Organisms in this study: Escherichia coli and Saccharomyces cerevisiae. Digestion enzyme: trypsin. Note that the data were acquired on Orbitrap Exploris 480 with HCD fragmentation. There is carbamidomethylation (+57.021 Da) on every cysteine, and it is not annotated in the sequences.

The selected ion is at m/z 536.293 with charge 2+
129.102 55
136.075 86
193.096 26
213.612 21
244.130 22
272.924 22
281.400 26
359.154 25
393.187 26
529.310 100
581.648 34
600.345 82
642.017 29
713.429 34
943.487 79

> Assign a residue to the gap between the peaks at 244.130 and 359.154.
A gap of 115.024 fits aspartate (D), residue mass 115.027.

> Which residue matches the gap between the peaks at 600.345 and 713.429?
Delta = 113.084; match: leucine or isoleucine (L/I) (residue mass 113.084).

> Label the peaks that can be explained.
y5 (529.310); y6 (600.345); y9 (943.487); y7 (713.429); b3 (359.154); b2 (244.130)

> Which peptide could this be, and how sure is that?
{"KDDLAPSLGR": "near certain"}

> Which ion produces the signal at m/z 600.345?
The annotation at m/z 600.345 is y6, which stands for the last 6 residues (APSLGR), charge 1+.